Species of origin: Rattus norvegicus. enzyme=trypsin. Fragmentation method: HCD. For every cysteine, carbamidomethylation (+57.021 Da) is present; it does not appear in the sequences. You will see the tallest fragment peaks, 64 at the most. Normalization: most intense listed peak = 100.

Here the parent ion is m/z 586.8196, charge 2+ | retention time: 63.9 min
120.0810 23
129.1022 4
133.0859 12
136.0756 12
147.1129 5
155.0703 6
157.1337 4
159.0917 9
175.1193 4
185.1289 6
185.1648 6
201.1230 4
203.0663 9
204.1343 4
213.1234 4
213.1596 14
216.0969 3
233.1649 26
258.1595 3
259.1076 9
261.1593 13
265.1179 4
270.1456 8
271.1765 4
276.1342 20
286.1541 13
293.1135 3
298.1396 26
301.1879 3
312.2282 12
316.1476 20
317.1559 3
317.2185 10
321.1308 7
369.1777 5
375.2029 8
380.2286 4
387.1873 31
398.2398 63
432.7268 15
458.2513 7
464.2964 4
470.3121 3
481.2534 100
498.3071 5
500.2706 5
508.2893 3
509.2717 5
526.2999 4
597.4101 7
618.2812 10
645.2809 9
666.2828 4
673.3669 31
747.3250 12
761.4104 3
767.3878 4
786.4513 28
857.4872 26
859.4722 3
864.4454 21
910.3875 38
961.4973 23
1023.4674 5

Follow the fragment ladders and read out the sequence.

Taking the precursor at m/z 586.8196 with its charge of 2+, we get a neutral mass of 1171.625 Da.

y ladder (C-terminus first), start = water + proton (19.018):
y1 147.1129: +128.0951 = K
y2 204.1343: +57.0214 = G
y3 301.1879: +97.0536 = P
y4 398.2398: +97.0519 = P
y5 526.2999: +128.0601 = Q
y6 673.3669: +147.0670 = F
y7 786.4513: +113.0844 = L/I
y8 857.4872: +71.0359 = A
MH+ exceeds the last y ion by 315.14, corresponding to a stretch of undetermined residues

b series read N-terminus first; origin at a proton (1.007):
b2 203.0663: +202.0590 = maybe A + M, or D + S; order not shown
b3 316.1476: +113.0813 = L/I
b4 387.1873: +71.0397 = A
b5 500.2706: +113.0833 = L/I

From these steps alone: <202.0590>LALFQPPGK. I and L are not distinguished.

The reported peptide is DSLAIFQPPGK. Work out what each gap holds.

DS accounts for the 202.0590 gap (calc. 202.059).
Peptide mass: 1171.624 Da (calculated).

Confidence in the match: 99%
Peak identities:
- y4, 398.24
- y6, 673.37
- b4, 387.19
- y7, 786.45
- b3-18, 298.14
- y8, 857.49
- Imm-F, 120.08
- b3, 316.15
- b2, 203.07
- b5, 500.27
- y5-17, 509.27
- b4-18, 369.18
- y1, 147.11
- y2, 204.13
- y4-18, 380.23
- y1-18, 129.10
- y5, 526.30
- y3, 301.19
Further peaks fit a co-eluting peptide: FLYECPWR, 2+, precursor 585.77. Ions: y1 175.12, b2 261.16, y3 458.25, y4 618.28, y5 747.33, y6 910.39, y7 1023.47